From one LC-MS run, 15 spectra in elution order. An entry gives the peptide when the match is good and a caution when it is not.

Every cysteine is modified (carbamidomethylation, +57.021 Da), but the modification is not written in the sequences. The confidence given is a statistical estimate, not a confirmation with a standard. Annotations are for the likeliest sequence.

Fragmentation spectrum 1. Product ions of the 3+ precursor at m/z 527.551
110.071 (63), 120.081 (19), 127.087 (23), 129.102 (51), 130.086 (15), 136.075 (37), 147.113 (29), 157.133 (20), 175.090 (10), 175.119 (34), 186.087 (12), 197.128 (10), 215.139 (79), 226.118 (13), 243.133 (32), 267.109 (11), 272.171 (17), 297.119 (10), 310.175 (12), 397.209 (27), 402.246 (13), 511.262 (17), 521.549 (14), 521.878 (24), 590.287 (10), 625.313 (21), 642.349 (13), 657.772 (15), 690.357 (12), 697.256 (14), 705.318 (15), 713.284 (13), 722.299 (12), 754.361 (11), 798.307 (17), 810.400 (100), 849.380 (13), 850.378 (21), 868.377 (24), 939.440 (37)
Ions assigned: no assignments
Best hit: not identified

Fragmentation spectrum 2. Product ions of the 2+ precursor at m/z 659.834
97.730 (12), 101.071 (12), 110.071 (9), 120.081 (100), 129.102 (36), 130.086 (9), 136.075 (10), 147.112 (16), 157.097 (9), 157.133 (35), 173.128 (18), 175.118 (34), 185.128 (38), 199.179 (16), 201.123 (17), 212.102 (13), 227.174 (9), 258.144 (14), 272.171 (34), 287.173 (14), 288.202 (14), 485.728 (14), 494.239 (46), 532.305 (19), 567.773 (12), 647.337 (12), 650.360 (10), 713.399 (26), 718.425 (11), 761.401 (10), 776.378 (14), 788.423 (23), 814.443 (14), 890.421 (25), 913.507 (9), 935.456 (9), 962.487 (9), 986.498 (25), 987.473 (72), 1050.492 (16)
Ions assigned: y1 +K (147.11), y5 (532.31), y6 +D (647.34), y7 +E (776.38), y8 +N (890.42), y9 +P (987.47), y9^2 (494.24), y10^2 +F (567.77), b2 +AL (185.13), y1-H2O (129.10), y1-NH3 (130.09), y2-NH3 (258.14), y9-NH3^2 (485.73), a2 (157.13), internal-SL-CO (173.13), internal-SL (201.12), internal-PN (212.10), immonium Q (101.07), immonium F (120.08)
Best hit: ALFPNEDGSLQK [firm]
Intensity explained: 62%

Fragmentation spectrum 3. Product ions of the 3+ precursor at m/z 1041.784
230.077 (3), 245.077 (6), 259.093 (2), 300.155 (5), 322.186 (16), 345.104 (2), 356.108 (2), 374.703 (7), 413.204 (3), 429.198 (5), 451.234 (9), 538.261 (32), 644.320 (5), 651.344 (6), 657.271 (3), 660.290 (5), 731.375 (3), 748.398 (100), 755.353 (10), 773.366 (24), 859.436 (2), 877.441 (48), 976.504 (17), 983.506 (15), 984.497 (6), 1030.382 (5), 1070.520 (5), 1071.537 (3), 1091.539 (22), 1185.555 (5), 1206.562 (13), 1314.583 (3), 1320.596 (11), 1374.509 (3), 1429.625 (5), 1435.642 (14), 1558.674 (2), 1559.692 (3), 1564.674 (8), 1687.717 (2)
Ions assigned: y2 +FR (322.19), y3 +E (451.23), y4 +S (538.26), y5 +I (651.34), y6 +P (748.40), y6^2 (374.70), y7 +E (877.44), y8 +V (976.50), y9 +D (1091.54), y10 +D (1206.56), y11 +N (1320.60), y12 +D (1435.64), y13 +E (1564.67), b3 +LGE (300.16), b4 +E (429.20), b6 +SK (644.32), b7 +E (773.37), b9 +PL (983.51), b10 +S (1070.52), b11 +D (1185.56), b13 +ED (1429.63), b14 +E (1558.67), b15 +E (1687.72), y6-NH3 (731.38), y7-H2O (859.44), b7-H2O (755.35), internal-DN (230.08), internal-DE (245.08), internal-EE (259.09), internal-DND (345.10), internal-PLSD (413.20), internal-PLSDED (657.27)
Best hit: LGEESKEPLSDEDEEDNDDVEPISEFR picked at isotope +1 [good]
Intensity explained: 93%

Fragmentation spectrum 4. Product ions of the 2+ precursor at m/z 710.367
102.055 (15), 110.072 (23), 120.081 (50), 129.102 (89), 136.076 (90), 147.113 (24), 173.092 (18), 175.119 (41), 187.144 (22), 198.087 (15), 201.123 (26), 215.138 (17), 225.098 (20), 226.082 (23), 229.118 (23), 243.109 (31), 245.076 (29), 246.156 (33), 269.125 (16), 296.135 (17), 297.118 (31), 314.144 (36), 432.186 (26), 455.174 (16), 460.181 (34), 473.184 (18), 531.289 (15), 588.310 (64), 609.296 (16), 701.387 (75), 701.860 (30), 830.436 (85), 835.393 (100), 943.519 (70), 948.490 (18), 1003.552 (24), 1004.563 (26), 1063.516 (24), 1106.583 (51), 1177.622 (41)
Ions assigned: y1 +R (175.12), y5 (531.29), y6 +G (588.31), y7 +L (701.39), y8 +E (830.44), y9 +L (943.52), y10 +Y (1106.58), y11 +A (1177.62), b2 +QN (243.11), b3 +A (314.14), b2-H2O (225.10), b2-NH3 (226.08), b3-H2O (296.14), b3-NH3 (297.12), b4-NH3 (460.18), immonium E (102.06), immonium Y (136.08)
Best hit: QNAYLELGGLGER [tentative]; or QNAYIELGGLGER [tentative]
These differ only by I and L, which have the same mass.

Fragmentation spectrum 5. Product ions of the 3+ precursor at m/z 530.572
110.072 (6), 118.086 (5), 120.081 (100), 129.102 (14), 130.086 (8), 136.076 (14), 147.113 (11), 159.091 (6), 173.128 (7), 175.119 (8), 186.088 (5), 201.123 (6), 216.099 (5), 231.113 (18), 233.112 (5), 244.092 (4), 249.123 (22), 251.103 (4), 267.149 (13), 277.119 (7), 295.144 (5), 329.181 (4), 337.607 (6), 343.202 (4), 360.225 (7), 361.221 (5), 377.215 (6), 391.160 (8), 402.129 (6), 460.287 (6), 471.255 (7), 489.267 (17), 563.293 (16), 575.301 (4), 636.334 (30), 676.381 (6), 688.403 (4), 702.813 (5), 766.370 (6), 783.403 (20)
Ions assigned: y1 +K (147.11), y5 (575.30), y12^2 (702.81), b2 +GQ (186.09), y1-H2O (129.10), y1-NH3 (130.09), y6-NH3^2 (329.18), immonium F (120.08)
Best hit: GQFSTDELVAEVEK and a calcium ion in place of two protons (+37.947 Da), position not fixed by the fragments [tentative]

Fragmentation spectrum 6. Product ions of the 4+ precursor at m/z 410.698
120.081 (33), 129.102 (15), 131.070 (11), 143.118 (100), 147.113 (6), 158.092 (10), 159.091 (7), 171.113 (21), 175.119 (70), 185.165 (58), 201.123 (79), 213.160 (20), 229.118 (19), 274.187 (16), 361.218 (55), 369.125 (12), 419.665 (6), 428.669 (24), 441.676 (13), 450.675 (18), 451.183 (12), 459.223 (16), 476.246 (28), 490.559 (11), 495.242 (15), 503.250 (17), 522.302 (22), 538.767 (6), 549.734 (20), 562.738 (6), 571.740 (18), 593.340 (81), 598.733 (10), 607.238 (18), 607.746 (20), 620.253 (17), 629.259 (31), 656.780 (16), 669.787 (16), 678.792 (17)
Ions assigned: y1 +R (175.12), y2 +V (274.19), y3 +S (361.22), y4 +D (476.25), y10^2 (571.74), y11^2 +D (629.26), y12^2 +V (678.79), b2 +AV (171.11), y1-NH3 (158.09), y4-NH3 (459.22), y10-H2O^2 (562.74), y11-H2O^2 (620.25), y12-H2O^2 (669.79), a2 (143.12), internal-VL-CO (185.17), internal-DL-CO (201.12), internal-VL (213.16), internal-DL (229.12)
Best hit: AVLVDLEPGTMDSVR + a calcium ion in place of two protons (+37.947 Da) (site open) [good]

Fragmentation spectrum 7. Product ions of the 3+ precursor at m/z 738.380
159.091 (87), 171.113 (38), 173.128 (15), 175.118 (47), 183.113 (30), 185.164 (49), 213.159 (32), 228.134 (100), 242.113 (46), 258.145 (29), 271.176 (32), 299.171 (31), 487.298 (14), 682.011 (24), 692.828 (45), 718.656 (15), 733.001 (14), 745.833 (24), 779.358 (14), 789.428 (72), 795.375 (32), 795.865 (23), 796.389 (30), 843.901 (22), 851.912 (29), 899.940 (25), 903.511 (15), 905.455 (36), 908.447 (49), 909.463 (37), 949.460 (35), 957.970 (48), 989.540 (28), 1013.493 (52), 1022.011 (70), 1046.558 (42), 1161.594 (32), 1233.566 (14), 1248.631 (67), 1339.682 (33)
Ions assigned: y13^2 (745.83), y15^2 +LV (851.91), y16^2 +I (908.45), y19^2 +GAV (1022.01), b2 +GL (171.11), b3 +G (228.13), b4 +A (299.17), b14^2 (692.83), b18^2 (905.46), y2-NH3 (258.15), y16-NH3^2 (899.94), y17-NH3^2 (949.46), y19-NH3^2 (1013.49), a4 (271.18), internal-VI-CO (185.16), internal-VI (213.16)
Best hit: GLGAVILVHAENGDLIAQEQK with a calcium ion in place of two protons (+37.947 Da); the site is not settled [tentative]

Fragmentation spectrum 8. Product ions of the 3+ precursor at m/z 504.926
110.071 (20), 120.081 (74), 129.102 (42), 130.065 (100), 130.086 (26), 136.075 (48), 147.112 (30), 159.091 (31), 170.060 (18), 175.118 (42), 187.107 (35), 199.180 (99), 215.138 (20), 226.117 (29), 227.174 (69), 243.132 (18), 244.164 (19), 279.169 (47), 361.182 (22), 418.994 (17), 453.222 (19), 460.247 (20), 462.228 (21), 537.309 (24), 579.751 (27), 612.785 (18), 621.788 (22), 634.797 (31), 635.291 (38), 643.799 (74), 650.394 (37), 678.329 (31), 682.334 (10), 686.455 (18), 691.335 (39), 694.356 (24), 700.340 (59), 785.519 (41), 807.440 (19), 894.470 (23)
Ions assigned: y1 +K (147.11), y2 +P (244.16), y11^2 (643.80), y12^2 +L (700.34), b2 +IL (227.17), y1-H2O (129.10), y1-NH3 (130.09), y11-H2O^2 (634.80), y11-NH3^2 (635.29), y12-H2O^2 (691.34), a2 (199.18), internal-LT (215.14), internal-LE (243.13), immonium F (120.08)
Best hit: ILTFDQLALESPK plus a calcium ion in place of two protons (+37.947 Da), site not determined [tentative]

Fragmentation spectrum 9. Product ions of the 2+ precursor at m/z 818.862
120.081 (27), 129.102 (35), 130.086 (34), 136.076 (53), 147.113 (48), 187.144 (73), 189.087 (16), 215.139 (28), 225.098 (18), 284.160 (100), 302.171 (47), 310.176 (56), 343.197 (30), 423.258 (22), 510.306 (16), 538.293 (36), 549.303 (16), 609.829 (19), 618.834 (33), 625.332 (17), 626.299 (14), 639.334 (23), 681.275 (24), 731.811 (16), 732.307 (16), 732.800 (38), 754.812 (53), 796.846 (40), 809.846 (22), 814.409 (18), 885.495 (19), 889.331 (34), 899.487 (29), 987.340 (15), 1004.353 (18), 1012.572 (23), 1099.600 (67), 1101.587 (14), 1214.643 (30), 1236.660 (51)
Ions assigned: y1 +K (147.11), y5 (549.30), b2 +TI (215.14), b3 +Q (343.20), y1-H2O (129.10), y1-NH3 (130.09), a2 (187.14), precursor-H2O^2 (809.85), immonium F (120.08)
Best hit: TIQFVDWCPTGFK, carrying a calcium ion in place of two protons (+37.947 Da) at an undetermined site [tentative]

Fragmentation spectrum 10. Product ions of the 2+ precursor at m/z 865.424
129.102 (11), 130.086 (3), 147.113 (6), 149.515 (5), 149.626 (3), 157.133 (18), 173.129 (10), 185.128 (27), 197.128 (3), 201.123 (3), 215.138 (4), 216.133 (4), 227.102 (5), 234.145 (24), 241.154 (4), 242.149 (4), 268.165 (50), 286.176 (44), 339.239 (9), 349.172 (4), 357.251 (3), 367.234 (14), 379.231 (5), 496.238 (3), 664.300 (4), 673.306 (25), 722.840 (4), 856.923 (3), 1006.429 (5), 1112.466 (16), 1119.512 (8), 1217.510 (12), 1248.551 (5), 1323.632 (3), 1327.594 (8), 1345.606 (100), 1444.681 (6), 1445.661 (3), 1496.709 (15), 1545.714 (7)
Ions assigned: no assignments
Best hit: not identified

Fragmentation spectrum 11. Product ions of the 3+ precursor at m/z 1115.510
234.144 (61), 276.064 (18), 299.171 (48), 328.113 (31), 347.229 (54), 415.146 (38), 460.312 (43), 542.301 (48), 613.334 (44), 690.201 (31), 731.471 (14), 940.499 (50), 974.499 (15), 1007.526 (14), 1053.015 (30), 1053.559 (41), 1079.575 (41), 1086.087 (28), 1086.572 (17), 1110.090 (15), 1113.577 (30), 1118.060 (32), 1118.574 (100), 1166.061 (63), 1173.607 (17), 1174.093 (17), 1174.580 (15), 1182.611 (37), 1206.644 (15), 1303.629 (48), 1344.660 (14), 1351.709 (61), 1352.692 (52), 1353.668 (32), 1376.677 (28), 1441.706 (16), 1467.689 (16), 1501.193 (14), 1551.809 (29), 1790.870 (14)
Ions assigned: y2 +SK (234.14), y3 +I (347.23), y4 +L (460.31), y7 +GTL (731.47), y11 (1079.58), y15 (1351.71), y17 +SL (1551.81), y23^2 (1118.57), y24^2 +Q (1182.61), y27^2 +DCL (1376.68), y21-H2O^2 (1007.53), y23-CH4SO^2 (1086.57), y24-H2O^2 (1173.61), y24-NH3^2 (1174.09), b3-H2O (328.11), b4-H2O (415.15), b6-H2O (690.20), internal-CD (276.06), internal-LQG (299.17)
Best hit: ESESCDCLQGFQ(deam)LTHSLGGGTGSGM(ox)GTLLISK [fair]

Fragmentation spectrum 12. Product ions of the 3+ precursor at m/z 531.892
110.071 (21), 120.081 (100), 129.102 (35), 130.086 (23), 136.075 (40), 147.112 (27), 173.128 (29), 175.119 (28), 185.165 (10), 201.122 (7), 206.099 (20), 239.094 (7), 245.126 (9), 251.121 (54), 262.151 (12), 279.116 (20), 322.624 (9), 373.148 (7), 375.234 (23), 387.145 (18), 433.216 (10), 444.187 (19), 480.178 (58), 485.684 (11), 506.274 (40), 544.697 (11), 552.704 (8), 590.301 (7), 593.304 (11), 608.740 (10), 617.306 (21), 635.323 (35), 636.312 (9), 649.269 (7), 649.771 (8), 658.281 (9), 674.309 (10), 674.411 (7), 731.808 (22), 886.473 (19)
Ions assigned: y1 +R (175.12), y2 +S (262.15), y3 +L (375.23), y4 +M (506.27), y5 +E (635.32), y10^2 (608.74), y11^2 +V (658.28), y12^2 +F (731.81), b2 +MF (279.12), y2-NH3 (245.13), y5-H2O (617.31), y11-H2O^2 (649.27), y11-NH3^2 (649.77), a2 (251.12), internal-LS-CO (173.13), internal-LS (201.12), immonium F (120.08)
Best hit: MFVLDEADEMLSR with a calcium ion in place of two protons (+37.947 Da); the site is not settled [good]

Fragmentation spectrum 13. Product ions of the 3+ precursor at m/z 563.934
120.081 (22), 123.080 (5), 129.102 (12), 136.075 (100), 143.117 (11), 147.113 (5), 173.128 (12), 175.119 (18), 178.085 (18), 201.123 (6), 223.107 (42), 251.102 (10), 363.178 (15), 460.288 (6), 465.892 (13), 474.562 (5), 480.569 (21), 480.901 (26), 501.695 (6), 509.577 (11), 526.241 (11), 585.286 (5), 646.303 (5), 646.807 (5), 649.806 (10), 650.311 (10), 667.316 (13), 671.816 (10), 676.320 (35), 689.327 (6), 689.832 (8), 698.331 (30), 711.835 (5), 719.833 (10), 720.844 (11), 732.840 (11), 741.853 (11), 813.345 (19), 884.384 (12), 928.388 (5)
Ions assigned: y1 +R (175.12), y4 +TAL (460.29), y12^2 (671.82), y13^3 +P (480.57), y14^3 +S (509.58), b2 +YS (251.10), y13-NH3^2 (711.84), a2 (223.11), immonium Y (136.08), y13^3+i (480.90)
Best hit: YSPEEIAMATVTALR and a calcium ion in place of two protons (+37.947 Da), position not fixed by the fragments [speculative]

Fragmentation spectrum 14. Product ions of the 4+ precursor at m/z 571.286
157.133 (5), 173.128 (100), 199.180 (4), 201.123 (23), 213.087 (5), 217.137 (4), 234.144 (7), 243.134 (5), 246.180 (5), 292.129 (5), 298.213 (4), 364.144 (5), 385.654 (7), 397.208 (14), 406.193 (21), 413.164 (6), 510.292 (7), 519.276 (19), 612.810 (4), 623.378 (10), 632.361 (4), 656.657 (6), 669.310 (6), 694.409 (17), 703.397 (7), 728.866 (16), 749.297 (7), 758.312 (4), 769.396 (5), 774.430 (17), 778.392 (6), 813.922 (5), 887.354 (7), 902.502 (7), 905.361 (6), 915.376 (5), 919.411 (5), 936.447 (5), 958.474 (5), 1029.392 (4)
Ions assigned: no assignments
Best hit: no peptide assigned

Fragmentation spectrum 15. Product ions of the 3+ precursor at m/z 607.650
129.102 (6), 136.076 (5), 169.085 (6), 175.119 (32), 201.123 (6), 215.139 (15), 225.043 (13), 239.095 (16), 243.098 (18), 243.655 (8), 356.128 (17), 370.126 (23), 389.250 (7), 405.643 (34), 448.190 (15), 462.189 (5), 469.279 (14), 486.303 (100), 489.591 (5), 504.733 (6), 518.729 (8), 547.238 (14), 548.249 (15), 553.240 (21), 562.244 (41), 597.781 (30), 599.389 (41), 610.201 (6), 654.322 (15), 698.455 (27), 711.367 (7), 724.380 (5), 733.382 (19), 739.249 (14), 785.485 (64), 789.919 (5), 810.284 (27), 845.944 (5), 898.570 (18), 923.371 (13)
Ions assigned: y1 +R (175.12), y3 +TI (389.25), y4 +P (486.30), y4^2 (243.66), y5 +L (599.39), y6 +V (698.46), y7 +S (785.49), y8 +L (898.57), b6 (739.25), b7 +A (810.28), b8 +L (923.37), y4-NH3 (469.28), internal-LS (201.12), internal-TI (215.14)
Best hit: AELS(ph)EEALLSVLPTIR [good]
Intensity explained: 52%

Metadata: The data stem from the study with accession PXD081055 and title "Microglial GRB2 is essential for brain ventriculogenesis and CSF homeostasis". The specimen is from Mus musculus. The sample: material: whole brain; genotype: microglia-specific Grb2 knockout (Cx3cr1-Cre Grb2 fl/fl); health: hydrocephalus. Protease for the digest: trypsin. Fragmentation was carried out by HCD, with Q Exactive Plus as the instrument.